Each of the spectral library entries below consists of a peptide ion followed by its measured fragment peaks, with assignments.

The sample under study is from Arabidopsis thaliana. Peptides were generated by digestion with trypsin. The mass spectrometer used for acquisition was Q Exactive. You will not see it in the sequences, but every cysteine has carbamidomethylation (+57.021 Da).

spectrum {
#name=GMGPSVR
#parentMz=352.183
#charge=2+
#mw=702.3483
# m/z,Abundance,label
127.09,9,internal GP-CO
129.07,2,
129.10,1,
129.80,1,
130.09,1,
141.07,1,
147.11,2,
155.08,6,internal GP
158.09,1,y1-NH3
159.11,1,
161.06,2,
161.07,32,a2
163.07,1,
175.12,15,y1
189.07,10,b2
214.12,1,
225.01,1,
229.64,15,y4 2+
242.12,4,internal GPS
246.09,1,b3
260.20,1,
261.02,1,
274.19,3,y2
295.18,2,
297.16,2,
315.17,1,
323.17,2,
361.22,22,y3
441.25,1,y4-NH3
458.27,18,y4
497.29,3,y5-H2O
498.27,8,y5-NH3
515.30,100,y5
574.36,8,
608.32,10,
}
Posterior probability: 0.99